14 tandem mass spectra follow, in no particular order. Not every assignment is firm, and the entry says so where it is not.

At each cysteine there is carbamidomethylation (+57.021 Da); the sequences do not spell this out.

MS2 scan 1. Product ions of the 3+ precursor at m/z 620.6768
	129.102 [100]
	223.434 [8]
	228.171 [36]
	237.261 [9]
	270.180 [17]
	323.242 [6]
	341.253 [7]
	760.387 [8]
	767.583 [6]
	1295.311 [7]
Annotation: y13++ 760.387, b2 228.171, b3 341.253, b5++ 270.180, y1-H2O 129.102, b3-H2O 323.242
Best candidate: VKLPTTVHCDHLIQAK (prob. 60%)

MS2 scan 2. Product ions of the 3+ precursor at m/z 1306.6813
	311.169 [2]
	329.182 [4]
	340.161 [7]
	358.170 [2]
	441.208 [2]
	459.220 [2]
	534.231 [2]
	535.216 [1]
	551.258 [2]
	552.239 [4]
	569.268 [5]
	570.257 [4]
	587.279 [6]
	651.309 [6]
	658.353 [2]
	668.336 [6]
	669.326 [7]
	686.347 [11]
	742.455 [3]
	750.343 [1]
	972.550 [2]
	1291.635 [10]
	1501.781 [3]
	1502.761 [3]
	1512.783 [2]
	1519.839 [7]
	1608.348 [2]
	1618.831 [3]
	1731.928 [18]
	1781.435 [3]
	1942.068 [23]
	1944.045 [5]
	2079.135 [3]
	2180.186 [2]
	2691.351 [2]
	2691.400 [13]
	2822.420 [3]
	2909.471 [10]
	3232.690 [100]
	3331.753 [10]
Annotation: y7 742.455, y9 972.550, y14 1519.839, y16 1731.928, y18 1942.068, y19 2079.135, y20 2180.186, y25 2691.400, y26 2822.420, y27 2909.471, y30 3232.690, y31 3331.753, b4 358.170, b5 459.220, b6 587.279, b7 686.347, y28-H2O++ 1502.761, y30-NH3++ 1608.348, b4-H2O 340.161, b5-H2O 441.208, b6-H2O 569.268, b6-NH3 570.257, b7-H2O 668.336, b7-NH3 669.326, a7 658.353, int. VTQ-H2O 311.169, int. VTQ 329.182
Best candidate: NGSVTQVPILSMPADDITHPIPDLTGYITEGQIVLGR (prob. 90%)

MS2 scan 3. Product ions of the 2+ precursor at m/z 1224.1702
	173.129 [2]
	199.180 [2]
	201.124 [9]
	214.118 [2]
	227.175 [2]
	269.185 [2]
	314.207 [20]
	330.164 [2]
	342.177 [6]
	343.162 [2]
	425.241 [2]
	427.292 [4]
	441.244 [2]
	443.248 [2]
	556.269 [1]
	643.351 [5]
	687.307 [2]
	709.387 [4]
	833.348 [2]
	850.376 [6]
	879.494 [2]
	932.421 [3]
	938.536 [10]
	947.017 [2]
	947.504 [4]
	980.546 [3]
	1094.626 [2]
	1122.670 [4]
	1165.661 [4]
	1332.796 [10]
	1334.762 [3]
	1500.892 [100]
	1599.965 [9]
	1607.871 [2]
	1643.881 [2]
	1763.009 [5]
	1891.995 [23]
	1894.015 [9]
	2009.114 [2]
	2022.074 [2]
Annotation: y7 709.387, y9 879.494, y10 980.546, y14 1334.762, y20 1891.995, b2 201.124, b3 314.207, b4 427.292, b17-H2O 1607.871, a2 173.129, int. PTSG 343.162
Best candidate: SIIIEPTSGNTGIALTGIASALGYK (prob. 90%)

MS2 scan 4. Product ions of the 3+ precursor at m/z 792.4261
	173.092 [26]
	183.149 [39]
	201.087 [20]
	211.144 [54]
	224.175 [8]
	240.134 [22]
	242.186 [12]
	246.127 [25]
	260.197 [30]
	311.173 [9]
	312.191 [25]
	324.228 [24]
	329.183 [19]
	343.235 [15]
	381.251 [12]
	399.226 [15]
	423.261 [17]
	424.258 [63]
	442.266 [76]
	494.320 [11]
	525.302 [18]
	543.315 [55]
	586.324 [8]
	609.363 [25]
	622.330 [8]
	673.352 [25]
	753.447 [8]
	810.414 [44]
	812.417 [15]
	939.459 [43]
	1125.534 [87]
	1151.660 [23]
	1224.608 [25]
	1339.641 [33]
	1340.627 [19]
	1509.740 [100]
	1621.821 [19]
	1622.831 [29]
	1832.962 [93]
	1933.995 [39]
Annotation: y2 260.197, y3 423.261, y4 586.324, y5 673.352, y6 810.414, y7 939.459, y8 1125.534, y9 1224.608, y10 1339.641, y12 1509.740, y13 1622.831, y15 1832.962, y16 1933.995, b2 201.087, b3 329.183, b4 442.266, b5 543.315, b7 753.447, b11 1151.660, y2-H2O 242.186, b3-H2O 311.173, b4-H2O 424.258, b5-H2O 525.302, a2 173.092, int. PL-CO 183.149, int. PL 211.144, int. LTP 312.191, int. PLL 324.228, int. KLT 343.235, int. PLLG 381.251, int. LGLD 399.226, int. PLLGLD 609.363
Best candidate: AEKLTPLLGLDVWEHSYYLK (prob. 99%)

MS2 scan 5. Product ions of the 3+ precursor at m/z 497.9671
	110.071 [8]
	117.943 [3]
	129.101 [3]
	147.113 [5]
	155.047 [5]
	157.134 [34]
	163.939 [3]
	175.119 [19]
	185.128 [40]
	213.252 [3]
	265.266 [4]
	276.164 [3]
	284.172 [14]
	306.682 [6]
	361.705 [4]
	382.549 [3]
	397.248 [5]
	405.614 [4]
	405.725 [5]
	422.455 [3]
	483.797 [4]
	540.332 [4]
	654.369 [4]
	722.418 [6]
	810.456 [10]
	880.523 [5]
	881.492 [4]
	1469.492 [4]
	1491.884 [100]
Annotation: y1 175.119, y2 276.164, y5 654.369, y7 880.523, b5++ 306.682, b8++ 483.797, b9++ 540.332, parent 1491.884, H immonium 110.071
Best candidate: RGRLEILQIHTR (prob. 99%)

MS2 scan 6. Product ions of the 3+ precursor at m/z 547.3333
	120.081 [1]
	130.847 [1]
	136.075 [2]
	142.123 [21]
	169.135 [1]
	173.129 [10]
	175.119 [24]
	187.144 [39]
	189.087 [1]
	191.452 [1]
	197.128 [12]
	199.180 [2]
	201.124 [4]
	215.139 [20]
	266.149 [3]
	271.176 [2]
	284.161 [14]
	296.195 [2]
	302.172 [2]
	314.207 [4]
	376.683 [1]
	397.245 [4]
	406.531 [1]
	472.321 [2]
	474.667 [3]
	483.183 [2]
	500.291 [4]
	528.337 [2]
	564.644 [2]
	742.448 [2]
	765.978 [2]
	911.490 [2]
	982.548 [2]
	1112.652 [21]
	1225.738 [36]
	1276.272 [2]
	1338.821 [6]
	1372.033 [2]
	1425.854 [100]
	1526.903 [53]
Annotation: y1 175.119, y4 472.321, y9++ 500.291, y10 1112.652, y11 1225.738, y12 1338.821, y13 1425.854, y14 1526.903, b2 215.139, b3 302.172, b5 528.337, y2-NH3 271.176, y9-NH3 982.548, b2-H2O 197.128, b3-H2O 284.161, b4-H2O 397.245, a2 187.144, int. SI-CO 173.129, int. TS 189.087, int. SI 201.124, int. SIL-H2O 296.195, int. SIL 314.207
Best candidate: ITSILIANRGEIALR (prob. 99%)

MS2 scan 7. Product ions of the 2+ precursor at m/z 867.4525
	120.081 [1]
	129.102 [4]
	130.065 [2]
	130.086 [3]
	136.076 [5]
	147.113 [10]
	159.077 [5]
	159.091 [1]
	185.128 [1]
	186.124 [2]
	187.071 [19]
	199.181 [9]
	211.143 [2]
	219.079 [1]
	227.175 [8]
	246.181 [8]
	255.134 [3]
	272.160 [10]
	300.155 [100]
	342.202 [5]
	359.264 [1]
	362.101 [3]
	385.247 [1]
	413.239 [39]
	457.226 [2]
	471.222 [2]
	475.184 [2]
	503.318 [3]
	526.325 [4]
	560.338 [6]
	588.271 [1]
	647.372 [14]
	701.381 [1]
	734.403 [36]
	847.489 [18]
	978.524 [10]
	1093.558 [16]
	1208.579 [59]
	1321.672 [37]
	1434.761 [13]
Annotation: y1 147.113, y2 246.181, y3 359.264, y5 503.318, y6 560.338, y7 647.372, y8 734.403, y9 847.489, y10 978.524, y11 1093.558, y12 1208.579, y13 1321.672, y14 1434.761, b2 187.071, b3 300.155, b4 413.239, b5 526.325, y1-H2O 129.102, y1-NH3 130.086, a2 159.077, a3 272.160, a4 385.247, int. AI 185.128, int. IL-CO 199.181, int. IL 227.175, int. LID 342.202, int. DDM 362.101, int. LIDD 457.226, int. IDDM 475.184
Best candidate: DAILIDDMISSGGSIVK (prob. 99%)

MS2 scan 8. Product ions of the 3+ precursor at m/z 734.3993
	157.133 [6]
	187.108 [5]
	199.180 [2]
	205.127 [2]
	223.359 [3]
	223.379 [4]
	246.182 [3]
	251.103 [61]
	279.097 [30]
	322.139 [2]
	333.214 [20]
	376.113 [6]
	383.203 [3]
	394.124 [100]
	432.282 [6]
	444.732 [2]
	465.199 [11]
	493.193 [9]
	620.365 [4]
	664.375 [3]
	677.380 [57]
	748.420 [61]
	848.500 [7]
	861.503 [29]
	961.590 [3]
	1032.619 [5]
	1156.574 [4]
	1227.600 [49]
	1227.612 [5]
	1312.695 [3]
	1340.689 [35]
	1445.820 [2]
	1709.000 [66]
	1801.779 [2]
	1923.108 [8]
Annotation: y2 246.182, y3 333.214, y4 432.282, y6 620.365, y7 677.380, y8 748.420, y9 861.503, y17 1709.000, y19 1923.108, b2 279.097, b3 394.124, b4 493.193, b10 1156.574, b11 1227.600, b12 1340.689, b3-H2O 376.113, a2 251.103, a4 465.199, a12 1312.695, int. VS 187.108, int. PER 383.203, int. PERPIA 664.375
Best candidate: DYDVPERPIAAILAGSTVSVK (prob. 99%)

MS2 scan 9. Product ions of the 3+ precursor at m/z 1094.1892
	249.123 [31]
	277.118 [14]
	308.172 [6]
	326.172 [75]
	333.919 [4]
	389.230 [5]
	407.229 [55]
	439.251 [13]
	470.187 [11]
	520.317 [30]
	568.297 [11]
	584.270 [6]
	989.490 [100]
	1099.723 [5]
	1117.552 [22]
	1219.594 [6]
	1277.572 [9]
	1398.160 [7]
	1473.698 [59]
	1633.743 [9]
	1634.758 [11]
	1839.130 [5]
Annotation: y3 407.229, y4 520.317, y9 989.490, y11 1117.552, y12 1277.572, y14 1473.698, y15 1633.743, b2 277.118, b5-H2O 584.270, a2 249.123, int. PLD 326.172, int. PGEAD 470.187, int. PLDLE 568.297, y15 isotope 1634.758
Best candidate: EFPLDLEGQTIEFKCPVCGAPGEADLPYK (prob. 90%)

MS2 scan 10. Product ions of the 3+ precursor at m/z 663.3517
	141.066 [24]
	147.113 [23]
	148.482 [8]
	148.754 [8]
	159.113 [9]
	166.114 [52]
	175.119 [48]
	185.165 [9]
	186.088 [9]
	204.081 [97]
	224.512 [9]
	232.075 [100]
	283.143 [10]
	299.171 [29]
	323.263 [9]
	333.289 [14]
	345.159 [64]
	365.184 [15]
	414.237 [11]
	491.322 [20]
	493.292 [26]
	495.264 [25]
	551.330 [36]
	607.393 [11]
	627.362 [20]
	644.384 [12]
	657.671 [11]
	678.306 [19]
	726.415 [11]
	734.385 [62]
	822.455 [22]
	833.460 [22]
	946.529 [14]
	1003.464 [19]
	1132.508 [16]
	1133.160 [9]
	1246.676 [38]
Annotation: y1 175.119, y2++ 166.114, y5 644.384, y8++ 493.292, b5 678.306, b8 1003.464, b9 1132.508, y5-NH3 627.362, parent-NH3+++ 657.671
Best candidate: RNMEFPLDELVALERR (prob. 90%)

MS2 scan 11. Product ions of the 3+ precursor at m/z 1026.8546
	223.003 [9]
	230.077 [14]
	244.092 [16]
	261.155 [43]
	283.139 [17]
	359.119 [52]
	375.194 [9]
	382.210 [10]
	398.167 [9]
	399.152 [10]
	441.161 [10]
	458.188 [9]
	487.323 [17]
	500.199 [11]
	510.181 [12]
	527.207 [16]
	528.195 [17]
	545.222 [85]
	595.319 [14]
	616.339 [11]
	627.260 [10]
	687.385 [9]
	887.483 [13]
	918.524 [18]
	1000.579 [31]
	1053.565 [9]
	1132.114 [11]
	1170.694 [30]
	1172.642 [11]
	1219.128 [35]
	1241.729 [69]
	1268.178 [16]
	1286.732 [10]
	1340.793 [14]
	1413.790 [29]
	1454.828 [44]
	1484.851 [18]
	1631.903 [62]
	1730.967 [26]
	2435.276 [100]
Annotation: y2 261.155, y4 487.323, y10 1172.642, y13 1413.790, y14 1484.851, y15 1631.903, y16 1730.967, y22++ 1132.114, y24 2435.276, b5 545.222, b4-H2O 398.167, b4-NH3 399.152, b5-H2O 527.207, b5-NH3 528.195, b6-NH3 627.260, int. DN 230.077, int. NE 244.092, int. DNE 359.119, int. VDNE 458.188
Best candidate: SVDNEVGDGTTSSVVFAGALLEKAEDLLNK (prob. 90%)

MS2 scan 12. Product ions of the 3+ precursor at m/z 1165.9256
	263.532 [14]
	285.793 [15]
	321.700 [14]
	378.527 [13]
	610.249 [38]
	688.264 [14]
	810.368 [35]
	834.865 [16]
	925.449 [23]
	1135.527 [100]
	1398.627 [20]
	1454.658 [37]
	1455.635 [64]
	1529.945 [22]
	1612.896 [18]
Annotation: y5 610.249, y7 810.368, y10 1135.527, y13 1454.658
Best candidate: AFILESLIGPKELAEMSVIGFDPEVTVTCDSK (prob. 60%)

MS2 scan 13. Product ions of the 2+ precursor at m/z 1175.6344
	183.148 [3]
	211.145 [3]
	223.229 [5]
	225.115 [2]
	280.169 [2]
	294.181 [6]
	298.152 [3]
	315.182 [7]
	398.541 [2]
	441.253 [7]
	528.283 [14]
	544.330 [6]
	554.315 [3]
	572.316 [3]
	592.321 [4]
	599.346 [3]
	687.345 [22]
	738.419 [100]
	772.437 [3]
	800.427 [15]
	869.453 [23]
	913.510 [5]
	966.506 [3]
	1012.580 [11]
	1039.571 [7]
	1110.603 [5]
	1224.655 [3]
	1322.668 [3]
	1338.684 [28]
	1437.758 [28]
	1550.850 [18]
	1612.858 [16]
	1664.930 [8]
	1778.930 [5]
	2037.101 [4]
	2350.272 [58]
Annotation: y2 294.181, y3 441.253, y4 528.283, y6 738.419, y7 869.453, y9 1039.571, y10 1110.603, y11 1224.655, y12 1338.684, y13 1437.758, y14 1550.850, y16 1778.930, b2 315.182, b5 572.316, b6 687.345, b7 800.427, b8 913.510, b9 1012.580, b15 1612.858, b2-NH3 298.152, b5-H2O 554.315, a7 772.437, parent 2350.272, int. PL-CO 183.148, int. PL 211.145
Best candidate: KWGTVDILVNNAGLMPLSFFK (prob. 99%)

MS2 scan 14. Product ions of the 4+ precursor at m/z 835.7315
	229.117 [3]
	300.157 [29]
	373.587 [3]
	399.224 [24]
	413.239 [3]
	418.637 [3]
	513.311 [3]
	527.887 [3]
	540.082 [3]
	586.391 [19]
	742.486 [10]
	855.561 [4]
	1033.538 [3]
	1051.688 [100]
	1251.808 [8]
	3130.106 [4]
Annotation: y5 586.391, y7 742.486, y8 855.561, y10 1051.688, y12 1251.808, b3 300.157, b4 399.224, int. EV 229.117
Best candidate: GIEVIIAGAGGAAHLPGMTASLTSLPVIGVPIKTK (prob. 60%)

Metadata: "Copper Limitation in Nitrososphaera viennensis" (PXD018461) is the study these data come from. Species of origin: Nitrososphaera viennensis EN76. The protein sample was treated with trypsin for digestion. The instrument in this experiment was Q Exactive Plus. Note that fragments of known charge are reported as if singly charged.